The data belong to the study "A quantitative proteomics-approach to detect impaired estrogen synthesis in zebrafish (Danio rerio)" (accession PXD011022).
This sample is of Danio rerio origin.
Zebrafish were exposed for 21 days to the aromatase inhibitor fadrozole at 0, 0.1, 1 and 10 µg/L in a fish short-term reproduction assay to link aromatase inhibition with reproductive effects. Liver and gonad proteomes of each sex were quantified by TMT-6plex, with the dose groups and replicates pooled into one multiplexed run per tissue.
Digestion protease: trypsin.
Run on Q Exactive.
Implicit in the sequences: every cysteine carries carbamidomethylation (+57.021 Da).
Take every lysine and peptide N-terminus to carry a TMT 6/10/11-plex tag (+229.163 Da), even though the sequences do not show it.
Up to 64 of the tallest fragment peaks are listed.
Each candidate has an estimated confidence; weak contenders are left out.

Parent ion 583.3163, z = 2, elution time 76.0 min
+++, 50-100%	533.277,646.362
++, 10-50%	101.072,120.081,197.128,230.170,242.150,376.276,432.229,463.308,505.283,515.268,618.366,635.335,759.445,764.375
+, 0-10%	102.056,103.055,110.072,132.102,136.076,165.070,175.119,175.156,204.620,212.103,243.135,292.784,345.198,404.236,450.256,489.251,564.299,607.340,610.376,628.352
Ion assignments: imm. Q = 101.072, y1 = 132.102, cleaved tag = 230.170, y2-H2O = 242.150, y2-NH3 = 243.135, b1 = 345.198, a2 = 404.236, b2 = 432.229, a3 = 505.283, b3-H2O = 515.268, b3 = 533.277, a4 = 618.366, b4-H2O = 628.352, b4 = 646.362, b5 = 759.445
Candidates, best first:
1. DSTLIM[Oxidation]QL - almost certain, 99%
Calculated monoisotopic mass: 1164.6263 Da
Intensity explained: 66%
Neutral mass: 1164.618 Da
Residues whose order the peaks leave open: M6-Q7